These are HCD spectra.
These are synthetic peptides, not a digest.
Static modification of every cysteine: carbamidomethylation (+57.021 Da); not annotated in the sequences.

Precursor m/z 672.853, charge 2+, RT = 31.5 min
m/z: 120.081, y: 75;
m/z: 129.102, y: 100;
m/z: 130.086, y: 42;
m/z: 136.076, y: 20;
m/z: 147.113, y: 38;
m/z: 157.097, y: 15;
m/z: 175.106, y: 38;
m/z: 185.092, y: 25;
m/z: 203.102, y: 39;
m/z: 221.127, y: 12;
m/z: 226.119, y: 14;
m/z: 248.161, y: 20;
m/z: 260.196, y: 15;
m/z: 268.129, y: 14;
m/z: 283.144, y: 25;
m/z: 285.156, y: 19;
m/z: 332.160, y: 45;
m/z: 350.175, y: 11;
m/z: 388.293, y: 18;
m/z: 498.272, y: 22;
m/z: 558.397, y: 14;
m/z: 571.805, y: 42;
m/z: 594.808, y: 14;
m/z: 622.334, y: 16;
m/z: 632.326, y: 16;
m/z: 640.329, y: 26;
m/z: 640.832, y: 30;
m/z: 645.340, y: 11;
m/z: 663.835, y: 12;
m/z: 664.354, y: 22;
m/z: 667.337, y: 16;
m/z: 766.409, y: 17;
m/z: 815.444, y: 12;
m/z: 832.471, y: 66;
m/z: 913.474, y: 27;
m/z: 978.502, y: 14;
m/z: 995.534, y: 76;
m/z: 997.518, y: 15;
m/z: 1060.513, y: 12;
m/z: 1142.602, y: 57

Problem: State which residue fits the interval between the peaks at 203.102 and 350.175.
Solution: The difference is 147.073, which corresponds to phenylalanine (F), residue mass 147.068.

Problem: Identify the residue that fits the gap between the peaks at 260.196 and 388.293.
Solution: The spacing comes out at 128.097. That corresponds to lysine (K), residue mass 128.095.

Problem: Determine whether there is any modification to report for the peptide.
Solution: No, none.

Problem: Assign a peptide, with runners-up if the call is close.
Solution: TTFYCNGLKLK - 99%

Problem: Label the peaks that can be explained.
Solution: [(147.113, "y1"), (260.196, "y2"), (388.293, "y3"), (558.397, "y5"), (832.471, "y7"), (995.534, "y8"), (498.272, "y8(2+)"), (1142.602, "y9"), (571.805, "y9(2+)"), (622.334, "y10(2+)"), (203.102, "b2"), (350.175, "b3"), (129.102, "y1-H2O"), (130.086, "y1-NH3"), (815.444, "y7-NH3"), (978.502, "y8-NH3"), (185.092, "b2-H2O"), (332.160, "b3-H2O"), (175.106, "a2"), (285.156, "int(NGL)"), (120.081, "imm. F"), (136.076, "imm. Y")]

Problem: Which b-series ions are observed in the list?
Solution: b2 and b3.

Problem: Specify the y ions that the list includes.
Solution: y1, y2, y3, y5, y7, y8, y9 and y10.

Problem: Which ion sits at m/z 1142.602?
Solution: The ion at m/z 1142.602 is y9, corresponding to the last 9 residues (FYCNGLKLK), charge 1+.